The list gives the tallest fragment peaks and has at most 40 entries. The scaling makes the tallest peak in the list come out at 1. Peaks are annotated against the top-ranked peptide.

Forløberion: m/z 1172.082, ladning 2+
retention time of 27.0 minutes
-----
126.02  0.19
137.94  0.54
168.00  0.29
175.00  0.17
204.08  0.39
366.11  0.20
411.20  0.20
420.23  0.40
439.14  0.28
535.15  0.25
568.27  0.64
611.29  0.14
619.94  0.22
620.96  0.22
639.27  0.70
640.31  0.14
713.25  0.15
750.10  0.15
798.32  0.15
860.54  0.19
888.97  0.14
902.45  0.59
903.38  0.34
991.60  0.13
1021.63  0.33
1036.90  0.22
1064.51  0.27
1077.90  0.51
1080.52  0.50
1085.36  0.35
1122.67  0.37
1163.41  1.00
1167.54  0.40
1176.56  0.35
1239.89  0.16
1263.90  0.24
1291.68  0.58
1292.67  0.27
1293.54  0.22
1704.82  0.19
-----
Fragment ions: 175.00 y1 +R, 420.23 y4 +SSA, 535.15 y5 +D, 1080.52 y10, 1167.54 y11 +S, 1704.82 y16, 1021.63 y19²⁺ +HEA, 1077.90 y20²⁺ +L, 439.14 b4, 568.27 b5 +E, 639.27 b6 +A, 1176.56 b11, 1085.36 b21²⁺, 411.20 a4, 611.29 a6, 1163.41 precursor-H2O²⁺, 640.31 b6 iso1
Likeliest peptide: STLHEAPKAQLSPGLYDDSSAR, 0.90
Modifications: none; Theoretical neutral mass: 2342.1503 Da; Bonds covered: 10 of 21; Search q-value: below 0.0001; Observed mass: 2342.149 Da

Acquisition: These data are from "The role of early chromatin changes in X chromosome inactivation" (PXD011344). Biological source: Mus musculus. Sample conditions: strain: TX1072 female embryonic stem cell line or derived clone; material: embryonic stem cell nuclear extract; extract: anti-FLAG immunoprecipitation, on-bead digest. Enzyme used for proteolysis: trypsin. These are HCD spectra acquired on Orbitrap Fusion. Fragment m/z values are accurate only to about 0.5.